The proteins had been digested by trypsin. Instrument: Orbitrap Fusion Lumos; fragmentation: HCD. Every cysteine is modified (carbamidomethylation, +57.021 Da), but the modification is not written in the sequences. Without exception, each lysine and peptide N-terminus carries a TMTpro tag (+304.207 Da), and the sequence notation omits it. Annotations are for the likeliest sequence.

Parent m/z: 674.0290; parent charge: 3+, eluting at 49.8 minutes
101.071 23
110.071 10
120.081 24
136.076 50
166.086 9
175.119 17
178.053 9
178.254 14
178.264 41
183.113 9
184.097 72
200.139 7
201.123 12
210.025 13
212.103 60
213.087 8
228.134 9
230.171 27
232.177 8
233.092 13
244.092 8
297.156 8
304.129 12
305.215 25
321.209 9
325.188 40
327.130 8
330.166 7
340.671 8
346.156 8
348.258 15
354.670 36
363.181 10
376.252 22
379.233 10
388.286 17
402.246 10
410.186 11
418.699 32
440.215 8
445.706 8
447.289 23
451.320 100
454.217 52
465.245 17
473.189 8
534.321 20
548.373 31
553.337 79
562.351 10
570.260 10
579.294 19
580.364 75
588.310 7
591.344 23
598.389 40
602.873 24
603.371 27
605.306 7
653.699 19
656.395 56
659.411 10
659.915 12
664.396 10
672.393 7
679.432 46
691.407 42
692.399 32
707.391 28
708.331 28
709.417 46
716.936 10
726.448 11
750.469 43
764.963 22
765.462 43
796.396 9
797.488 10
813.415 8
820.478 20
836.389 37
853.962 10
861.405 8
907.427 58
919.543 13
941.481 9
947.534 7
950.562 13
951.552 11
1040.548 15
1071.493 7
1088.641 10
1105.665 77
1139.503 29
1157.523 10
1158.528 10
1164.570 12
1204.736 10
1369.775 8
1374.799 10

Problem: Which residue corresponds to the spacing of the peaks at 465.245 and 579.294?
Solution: With a residue mass of 114.043, asparagine (N) matches the gap of 114.049.

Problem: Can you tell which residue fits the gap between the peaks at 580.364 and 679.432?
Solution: Subtraction gives 99.068, which matches the residue mass of valine (V) (99.068).

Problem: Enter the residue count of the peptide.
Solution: The peptide has 12 residues.

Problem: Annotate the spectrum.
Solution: 451.320: y1, 580.364: y2, 679.432: y3, 750.469: y4, 465.245: b1, 579.294: b2, 708.331: b3, 836.389: b4, 907.427: b5, 1157.523: b7, 562.351: y2-H2O, 1139.503: b7-H2O, 101.071: immonium Q, 136.076: immonium Y, 305.215: intact tag, 1158.528: b7 isotope

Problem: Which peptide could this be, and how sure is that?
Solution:
#1 CNEQAYSIAVEK (near certain, 99%)